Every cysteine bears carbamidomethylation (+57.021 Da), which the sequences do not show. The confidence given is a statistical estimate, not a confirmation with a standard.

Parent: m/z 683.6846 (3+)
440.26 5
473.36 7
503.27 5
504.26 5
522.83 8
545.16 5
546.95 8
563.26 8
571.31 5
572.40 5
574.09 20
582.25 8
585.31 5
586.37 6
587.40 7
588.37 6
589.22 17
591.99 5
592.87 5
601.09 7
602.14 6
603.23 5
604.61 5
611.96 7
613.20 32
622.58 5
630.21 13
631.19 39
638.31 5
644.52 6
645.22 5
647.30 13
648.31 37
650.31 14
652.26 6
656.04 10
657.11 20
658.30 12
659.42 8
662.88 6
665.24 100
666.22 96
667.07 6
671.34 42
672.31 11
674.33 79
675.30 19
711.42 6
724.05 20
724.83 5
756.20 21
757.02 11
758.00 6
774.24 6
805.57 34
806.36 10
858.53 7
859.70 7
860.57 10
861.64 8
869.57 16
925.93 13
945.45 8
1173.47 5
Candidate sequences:
1. TPLQYATTEVSFHAASLGR: near certain, 99%
PTMs: none
Chemical formula: C91H141N25O29
Precursor mass error: -0.4 ppm
Explained intensity: 28%
Backbone bonds with an ion: 9 of 18
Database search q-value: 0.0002
Protein's organism: Chlamydomonas reinhardtii
Measured neutral mass: 2048.032 Da
Fragment assignments:
ion	m/z
b(4)	440.26
y(9)(2+)	473.36
y(10)(2+)	522.83
y(6) or y(16)-18(3+)	574.09
b(5)-18	585.31
b(5)-17	586.37
y(18)(3+)	650.31
b(6)	674.33
b(6) isotope	675.30
y(7)	711.42
y(14)(2+)	724.05
y(15)(2+)	805.57
y(16)-18(2+)	860.57
y(16)(2+)	869.57
y(17)(2+)	925.93
y(9)	945.45

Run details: The sample was taken from Chlamydomonas reinhardtii. Recorded for this sample: run type: fraction series; strain: UTEX 2337 (cell wall-less); material: whole cells; extract: nuclear extract (CelLytic PN kit); method: size exclusion fractionation (BioSep-SEC-s4000), Orbitrap Fusion; fraction: 14. Peptides were generated by digestion with trypsin. Fragment masses are of low resolution, good to about 0.5 m/z.